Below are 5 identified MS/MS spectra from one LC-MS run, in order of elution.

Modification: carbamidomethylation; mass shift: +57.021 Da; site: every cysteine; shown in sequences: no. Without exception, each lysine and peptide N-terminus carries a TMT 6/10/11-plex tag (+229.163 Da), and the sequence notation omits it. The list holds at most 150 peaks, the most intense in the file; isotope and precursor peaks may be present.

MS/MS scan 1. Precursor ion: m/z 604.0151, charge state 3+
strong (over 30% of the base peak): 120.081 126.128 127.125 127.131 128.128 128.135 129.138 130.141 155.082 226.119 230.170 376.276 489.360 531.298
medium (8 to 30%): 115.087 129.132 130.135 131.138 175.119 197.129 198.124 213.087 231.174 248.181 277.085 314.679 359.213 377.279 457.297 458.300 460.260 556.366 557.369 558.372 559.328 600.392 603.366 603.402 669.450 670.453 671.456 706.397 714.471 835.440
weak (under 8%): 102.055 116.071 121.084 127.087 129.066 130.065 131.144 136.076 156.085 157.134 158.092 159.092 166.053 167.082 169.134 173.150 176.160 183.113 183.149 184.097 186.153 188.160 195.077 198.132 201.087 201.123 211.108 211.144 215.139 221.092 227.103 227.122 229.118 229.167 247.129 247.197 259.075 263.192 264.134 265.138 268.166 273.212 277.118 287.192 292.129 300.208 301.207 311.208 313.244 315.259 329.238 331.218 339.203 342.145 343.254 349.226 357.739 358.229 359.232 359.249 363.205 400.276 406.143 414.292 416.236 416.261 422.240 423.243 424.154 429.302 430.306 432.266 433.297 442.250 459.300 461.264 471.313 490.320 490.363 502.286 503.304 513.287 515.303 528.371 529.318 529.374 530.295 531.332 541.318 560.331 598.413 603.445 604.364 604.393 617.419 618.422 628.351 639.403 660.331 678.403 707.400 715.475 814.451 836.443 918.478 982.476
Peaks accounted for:
imm. E	102.06
imm. F	120.08
imm. F isotope	121.08
reporter ion	126.13
reporter ion	127.13
reporter ion	127.13
reporter ion	128.13
reporter ion	128.14
reporter ion	129.13
reporter ion	129.14
reporter ion	130.14
reporter ion	130.14
reporter ion	131.14
reporter ion	131.14
intact tag	230.17
intact tag isotope	231.17
a1	331.22
internal LPQ	339.20
y4-NH3++	349.23
y4++	357.74
b1	359.21
y1-NH3	359.25
y1	376.28
y1 isotope	377.28
internal FEM(ox)-H2O	406.14
internal FEM(ox)	424.15
a2	432.27
b2-H2O	442.25
b2	460.26
b2 isotope	461.26
y2	489.36
y2 isotope	490.36
a3	531.33
b3-H2O	541.32
b3	559.33
b3 isotope	560.33
y3-NH3	600.39
y3	617.42
y3 isotope	618.42
a4	678.40
b4	706.40
b4 isotope	707.40
y4	714.47
y4 isotope	715.48
b5	835.44
b5 isotope	836.44
b6-CH4SO	918.48
b6	982.48
Best hit: ETVFEM(ox)LPQIK with an M+1 precursor, probability 99%
Modified residues: oxidation on M6; Order not fixed by the main ion series: none

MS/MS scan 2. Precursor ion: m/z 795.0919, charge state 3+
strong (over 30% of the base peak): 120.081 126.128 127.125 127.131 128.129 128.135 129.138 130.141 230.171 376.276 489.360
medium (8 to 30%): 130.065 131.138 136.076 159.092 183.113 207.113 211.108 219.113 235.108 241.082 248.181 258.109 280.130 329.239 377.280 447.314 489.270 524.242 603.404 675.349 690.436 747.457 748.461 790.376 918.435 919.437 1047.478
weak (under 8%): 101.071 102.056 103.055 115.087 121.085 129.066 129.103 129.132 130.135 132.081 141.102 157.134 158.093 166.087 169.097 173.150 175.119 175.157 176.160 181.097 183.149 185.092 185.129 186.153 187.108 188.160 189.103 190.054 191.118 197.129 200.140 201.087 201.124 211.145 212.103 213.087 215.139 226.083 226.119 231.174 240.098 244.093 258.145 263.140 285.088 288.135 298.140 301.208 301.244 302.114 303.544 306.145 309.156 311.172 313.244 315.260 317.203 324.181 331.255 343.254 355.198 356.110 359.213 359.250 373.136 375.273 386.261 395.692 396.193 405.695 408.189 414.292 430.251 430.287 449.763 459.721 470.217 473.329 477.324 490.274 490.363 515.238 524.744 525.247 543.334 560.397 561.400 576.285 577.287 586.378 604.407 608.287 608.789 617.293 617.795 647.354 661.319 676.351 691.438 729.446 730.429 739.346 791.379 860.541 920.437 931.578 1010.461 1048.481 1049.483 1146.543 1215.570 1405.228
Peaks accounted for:
imm. Q	101.07
imm. E	102.06
imm. F	120.08
imm. F isotope	121.09
reporter ion	126.13
reporter ion	127.13
reporter ion	127.13
reporter ion	128.13
reporter ion	128.14
reporter ion	129.13
reporter ion	129.14
reporter ion	130.14
reporter ion	130.14
reporter ion	131.14
internal AI-CO	157.13
imm. W	159.09
internal VS-H2O	169.10
internal AI	185.13
internal VS	187.11
internal FA-CO	191.12
internal SF-CO	207.11
internal FA	219.11
intact tag	230.17
intact tag isotope	231.17
internal SF	235.11
internal QE-H2O	240.10
internal DQ	244.09
internal QE	258.11
internal IGS	258.15
internal SFA-H2O	288.14
a1	301.24
internal WD	302.11
internal SFA	306.15
b1	329.24
y1-NH3	359.25
internal DQE	373.14
y1	376.28
y1 isotope	377.28
b2	489.27
y2	489.36
b2 isotope	490.27
y2 isotope	490.36
y3-NH3	586.38
y3	603.40
y3 isotope	604.41
a3	647.35
b3	675.35
b3 isotope	676.35
y4	690.44
y4 isotope	691.44
y5-H2O	729.45
y5-NH3	730.43
y5	747.46
y5 isotope	748.46
b4	790.38
b4 isotope	791.38
y6	860.54
b5	918.44
b5 isotope	919.44
b5 2nd isotope	920.44
y7	931.58
b6	1047.48
b6 isotope	1048.48
b6 2nd isotope	1049.48
b7	1146.54
b8-H2O	1215.57
Best hit: VCWDQEVSFAAIGSNLK with an M+1 precursor, probability 99%
Modified residues: only the fixed ones; Order not fixed by the main ion series: S8-A10

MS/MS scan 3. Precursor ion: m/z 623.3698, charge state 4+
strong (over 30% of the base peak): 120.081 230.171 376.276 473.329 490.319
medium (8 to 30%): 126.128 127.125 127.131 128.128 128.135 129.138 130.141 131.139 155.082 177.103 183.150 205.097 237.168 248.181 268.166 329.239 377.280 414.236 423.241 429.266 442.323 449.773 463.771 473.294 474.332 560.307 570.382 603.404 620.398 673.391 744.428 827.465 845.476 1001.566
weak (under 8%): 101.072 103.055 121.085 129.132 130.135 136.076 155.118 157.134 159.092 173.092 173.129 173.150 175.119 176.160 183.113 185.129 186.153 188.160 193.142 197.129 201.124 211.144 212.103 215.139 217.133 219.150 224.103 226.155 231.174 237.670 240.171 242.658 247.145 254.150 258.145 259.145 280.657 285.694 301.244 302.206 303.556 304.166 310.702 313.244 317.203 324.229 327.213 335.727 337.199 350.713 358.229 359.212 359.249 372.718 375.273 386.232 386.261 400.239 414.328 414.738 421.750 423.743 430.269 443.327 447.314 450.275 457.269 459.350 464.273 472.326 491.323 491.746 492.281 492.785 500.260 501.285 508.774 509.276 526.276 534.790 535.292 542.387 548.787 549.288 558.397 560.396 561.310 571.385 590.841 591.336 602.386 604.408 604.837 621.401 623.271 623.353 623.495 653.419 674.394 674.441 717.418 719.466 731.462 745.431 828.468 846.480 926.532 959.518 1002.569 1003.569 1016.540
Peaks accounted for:
imm. Q	101.07
imm. F	120.08
imm. F isotope	121.09
reporter ion	126.13
reporter ion	127.13
reporter ion	127.13
reporter ion	128.13
reporter ion	128.14
reporter ion	129.13
reporter ion	129.14
reporter ion	130.14
reporter ion	130.14
reporter ion	131.14
intact tag	230.17
intact tag isotope	231.17
internal GPL	268.17
a1	301.24
y3++	302.21
internal PLL	324.23
b1	329.24
y1-NH3	359.25
y1	376.28
y1 isotope	377.28
a2	414.33
b2	442.32
b2 isotope	443.33
y2-NH3	473.29
y2	490.32
y2 isotope	491.32
a3	542.39
b3	570.38
b3 isotope	571.39
y3	603.40
y3 isotope	604.41
b4-CH4SO	653.42
y4	674.44
b4	717.42
y5	731.46
b5-H2O	827.47
b5-H2O isotope	828.47
b5	845.48
b5 isotope	846.48
b6	959.52
b7	1016.54
Best hit: VIQM(ox)QNGPLLLTGFGALNK with an M+2 precursor, probability 99%
Modified residues: oxidation on M4; Order not fixed by the main ion series: P8-F14

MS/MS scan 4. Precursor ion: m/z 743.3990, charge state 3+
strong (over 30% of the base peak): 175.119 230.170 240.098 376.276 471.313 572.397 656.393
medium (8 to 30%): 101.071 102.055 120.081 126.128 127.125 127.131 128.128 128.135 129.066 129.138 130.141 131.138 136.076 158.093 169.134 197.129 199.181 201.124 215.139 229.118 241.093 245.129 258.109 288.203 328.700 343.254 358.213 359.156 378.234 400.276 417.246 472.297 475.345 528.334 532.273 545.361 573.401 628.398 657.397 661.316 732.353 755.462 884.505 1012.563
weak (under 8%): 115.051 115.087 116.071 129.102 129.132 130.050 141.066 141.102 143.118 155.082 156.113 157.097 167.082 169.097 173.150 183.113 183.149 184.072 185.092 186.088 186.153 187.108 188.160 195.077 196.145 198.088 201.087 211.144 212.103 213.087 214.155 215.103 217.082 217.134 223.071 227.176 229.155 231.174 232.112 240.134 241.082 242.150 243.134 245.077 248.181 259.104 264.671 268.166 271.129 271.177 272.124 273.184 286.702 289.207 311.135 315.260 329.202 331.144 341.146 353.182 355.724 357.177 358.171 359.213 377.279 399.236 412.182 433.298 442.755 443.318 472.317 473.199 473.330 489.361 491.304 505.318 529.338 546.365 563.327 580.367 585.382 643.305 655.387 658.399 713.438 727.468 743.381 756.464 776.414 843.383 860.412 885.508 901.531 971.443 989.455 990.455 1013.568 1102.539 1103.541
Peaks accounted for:
imm. Q	101.07
imm. E	102.06
reporter ion	126.13
reporter ion	127.13
reporter ion	127.13
reporter ion	128.13
reporter ion	128.14
reporter ion	129.13
reporter ion	129.14
reporter ion	130.14
reporter ion	131.14
y1-NH3	158.09
y1	175.12
internal GAG	186.09
intact tag	230.17
intact tag isotope	231.17
y2-NH3	271.18
y2	288.20
y2 isotope	289.21
a1	315.26
b1	343.25
internal QVE	357.18
y3-H2O	399.24
b2	400.28
y3	417.25
a3	443.32
b3	471.31
b3 isotope	472.32
b4	528.33
b4 isotope	529.34
y4	532.27
a5	628.40
y5-H2O	643.31
b5	656.39
b5 isotope	657.40
b5 2nd isotope	658.40
y5	661.32
a6	727.47
y6	732.35
b6	755.46
b6 isotope	756.46
y7-NH3	843.38
y7	860.41
b7	884.51
b7 isotope	885.51
y8-H2O	971.44
y8	989.46
y8 isotope	990.46
b8	1012.56
b8 isotope	1013.57
y9	1102.54
y9 isotope	1103.54
Best hit: IGAGQVEQLIEQAEDELR with an M+1 precursor, probability 99%
Modified residues: only the fixed ones; Organism: Emiliania huxleyi; Order not fixed by the main ion series: none

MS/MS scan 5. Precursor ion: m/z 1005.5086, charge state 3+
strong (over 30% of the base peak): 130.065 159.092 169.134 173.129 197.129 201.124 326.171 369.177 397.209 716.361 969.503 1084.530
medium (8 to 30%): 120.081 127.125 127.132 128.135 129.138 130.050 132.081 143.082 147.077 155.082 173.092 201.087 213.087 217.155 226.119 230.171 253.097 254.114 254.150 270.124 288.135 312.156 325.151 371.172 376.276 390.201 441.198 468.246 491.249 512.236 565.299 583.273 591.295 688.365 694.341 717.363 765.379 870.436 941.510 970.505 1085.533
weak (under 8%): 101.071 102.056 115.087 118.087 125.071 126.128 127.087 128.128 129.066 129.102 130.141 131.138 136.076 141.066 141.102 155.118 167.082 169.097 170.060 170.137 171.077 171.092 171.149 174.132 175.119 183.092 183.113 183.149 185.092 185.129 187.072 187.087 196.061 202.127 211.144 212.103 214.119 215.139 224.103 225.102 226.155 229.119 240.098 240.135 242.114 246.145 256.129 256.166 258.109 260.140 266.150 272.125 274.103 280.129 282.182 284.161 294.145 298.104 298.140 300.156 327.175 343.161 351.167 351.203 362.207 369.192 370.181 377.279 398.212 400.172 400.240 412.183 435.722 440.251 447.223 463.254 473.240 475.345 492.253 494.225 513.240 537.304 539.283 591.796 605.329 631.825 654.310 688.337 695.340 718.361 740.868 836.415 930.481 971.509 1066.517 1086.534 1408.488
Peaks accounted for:
imm. Q	101.07
imm. E	102.06
y1	118.09
reporter ion	126.13
reporter ion	127.13
reporter ion	127.13
reporter ion	128.13
reporter ion	128.14
reporter ion	129.14
reporter ion	130.14
reporter ion	131.14
imm. W	159.09
internal AAA	214.12
y2	217.16
intact tag	230.17
internal AGE-H2O	240.10
internal PGV	254.15
internal AAL	256.17
internal AGE	258.11
internal GVD	272.13
internal GES	274.10
internal VEA	300.16
internal VDP	312.16
internal PVE	326.17
internal PVE isotope	327.18
internal EAAA	343.16
a1	362.21
internal PGVD	369.18
internal PGVD isotope	370.18
b1	390.20
internal PVEA	397.21
internal PVEA isotope	398.21
internal DPVE	441.20
a2	463.25
internal PVEAA	468.25
b2-H2O	473.24
b2	491.25
b2 isotope	492.25
internal PVEAAA	539.28
internal PGVDPV	565.30
y5	605.33
a4	688.37
b4	716.36
b4 isotope	717.36
b4 2nd isotope	718.36
b6	870.44
a7	941.51
b7	969.50
b7 isotope	970.51
b7 2nd isotope	971.51
b8-H2O	1066.52
b8	1084.53
b8 isotope	1085.53
b8 2nd isotope	1086.53
Best hit: CTPQPGVDPVEAAAALAGESSTATWTVV, probability 90%
Modified residues: only the fixed ones; Organism: Emiliania huxleyi; Order not fixed by the main ion series: P3-Q4, P5-G6, P9-A23, T24-T26

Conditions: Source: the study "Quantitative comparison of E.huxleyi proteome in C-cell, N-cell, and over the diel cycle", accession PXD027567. This one is from Emiliania huxleyi. Cleaved with trypsin. For these measurements the instrument was Q Exactive HF and fragmentation was done by HCD.